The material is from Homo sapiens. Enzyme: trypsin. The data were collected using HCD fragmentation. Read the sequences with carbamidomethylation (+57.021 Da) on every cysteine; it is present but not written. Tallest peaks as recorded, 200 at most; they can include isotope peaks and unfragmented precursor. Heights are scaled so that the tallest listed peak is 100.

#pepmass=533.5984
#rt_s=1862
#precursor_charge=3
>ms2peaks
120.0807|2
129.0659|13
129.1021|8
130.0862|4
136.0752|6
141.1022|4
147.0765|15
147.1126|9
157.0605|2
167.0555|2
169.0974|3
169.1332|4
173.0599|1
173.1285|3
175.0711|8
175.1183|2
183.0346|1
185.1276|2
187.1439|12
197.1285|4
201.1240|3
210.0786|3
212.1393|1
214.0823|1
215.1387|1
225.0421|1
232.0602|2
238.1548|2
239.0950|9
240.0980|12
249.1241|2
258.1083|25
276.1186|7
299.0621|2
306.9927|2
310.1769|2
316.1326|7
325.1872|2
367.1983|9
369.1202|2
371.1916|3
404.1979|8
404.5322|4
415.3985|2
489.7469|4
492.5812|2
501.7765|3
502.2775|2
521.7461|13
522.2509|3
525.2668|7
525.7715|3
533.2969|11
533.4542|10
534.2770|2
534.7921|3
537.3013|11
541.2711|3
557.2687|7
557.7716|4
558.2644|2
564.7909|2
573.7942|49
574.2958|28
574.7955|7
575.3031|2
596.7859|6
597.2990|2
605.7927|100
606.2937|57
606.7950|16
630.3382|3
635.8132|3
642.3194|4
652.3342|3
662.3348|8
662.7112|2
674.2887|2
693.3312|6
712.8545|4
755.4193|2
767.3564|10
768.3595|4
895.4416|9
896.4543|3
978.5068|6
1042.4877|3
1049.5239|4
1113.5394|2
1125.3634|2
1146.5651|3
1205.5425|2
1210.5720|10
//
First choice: SSTIPAM[+15.9949]KDDGIGYK
Match probability: 99%
PTMs: oxidation on M7 | Calculated mass: 1597.7658 Da | Precursor error: +4.7 ppm | Measured neutral mass: 1597.773 Da | Residues whose order the peaks leave open: G11-I12
Peak assignments:
y1+	147.1126
y2+	310.1769
y3+	367.1983
y5+	537.3013
y6+	652.3342
y7+	767.3564
y8+	895.4416
y9+	1042.4877
y9++	521.7461
y10+	1113.5394
y10++	557.2687
y11+	1210.5720
y11++	605.7927
y12++	662.3348
y13++	712.8545
b2+	175.0711
b3+	276.1186
y1-H2O+	129.1021
y1-NH3+	130.0862
y9-CH4SO++	489.7469
y10-CH4SO+	1049.5239
y10-CH4SO++	525.2668
y11-CH4SO++	573.7942
y11-H2O++	596.7859
y12-CH4SO++	630.3382
b2-H2O+	157.0605
b3-H2O+	258.1083
b4-H2O+	371.1916
a2+	147.0765
PA-CO internal	141.1022
PA internal	169.0974
TI-CO internal	187.1439
TI-H2O internal	197.1285
TI internal	215.1387
PAM[+15.9949] internal	316.1326
imm. Y	136.0752
y9++ isotope	522.2509
y10-CH4SO++ isotope	525.7715
y10++ isotope	557.7716
y11-CH4SO++ isotope	574.2958
y11-CH4SO++ 2nd isotope	574.7955
y11++ isotope	606.2937
y11++ 2nd isotope	606.7950
y7+ isotope	768.3595